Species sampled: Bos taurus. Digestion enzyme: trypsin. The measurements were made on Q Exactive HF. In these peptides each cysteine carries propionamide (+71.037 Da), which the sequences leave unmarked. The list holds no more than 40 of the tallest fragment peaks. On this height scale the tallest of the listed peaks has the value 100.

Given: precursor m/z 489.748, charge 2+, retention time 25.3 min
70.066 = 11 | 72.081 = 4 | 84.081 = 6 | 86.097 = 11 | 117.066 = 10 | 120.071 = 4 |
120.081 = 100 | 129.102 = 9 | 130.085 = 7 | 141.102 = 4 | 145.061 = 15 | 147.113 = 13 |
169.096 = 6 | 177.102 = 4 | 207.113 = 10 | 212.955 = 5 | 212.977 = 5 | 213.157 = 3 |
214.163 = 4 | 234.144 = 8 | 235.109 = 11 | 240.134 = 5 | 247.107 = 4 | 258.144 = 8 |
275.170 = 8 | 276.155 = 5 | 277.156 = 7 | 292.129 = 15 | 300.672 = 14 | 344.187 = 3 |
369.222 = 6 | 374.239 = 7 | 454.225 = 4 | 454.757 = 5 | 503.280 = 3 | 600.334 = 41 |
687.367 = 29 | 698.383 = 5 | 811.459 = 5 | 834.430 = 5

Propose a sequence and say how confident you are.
{"SGFSPEVQK": "99%"}

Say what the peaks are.
y1 = 147.113; y2 = 275.170; y3 = 374.239; y4 = 503.280; y5 = 600.334; y5^2+ = 300.672; y6 = 687.367; y6^2+ = 344.187; y7 = 834.430; b2 = 145.061; b3 = 292.129; y1-H2O = 129.102; y1-NH3 = 130.085; y2-NH3 = 258.144; a2 = 117.066; int FS-CO = 207.113; int FS = 235.109; int PEVQ = 454.225; immonium P = 70.066; immonium V = 72.081; immonium K-NH3 = 84.081; immonium F = 120.081

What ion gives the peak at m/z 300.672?
Assignment for m/z 300.672: y5^2+, i.e. the last 5 residues (PEVQK), charge 2+.

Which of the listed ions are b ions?
b2 and b3.

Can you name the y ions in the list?
y1, y2, y3, y4, y5, y6 and y7.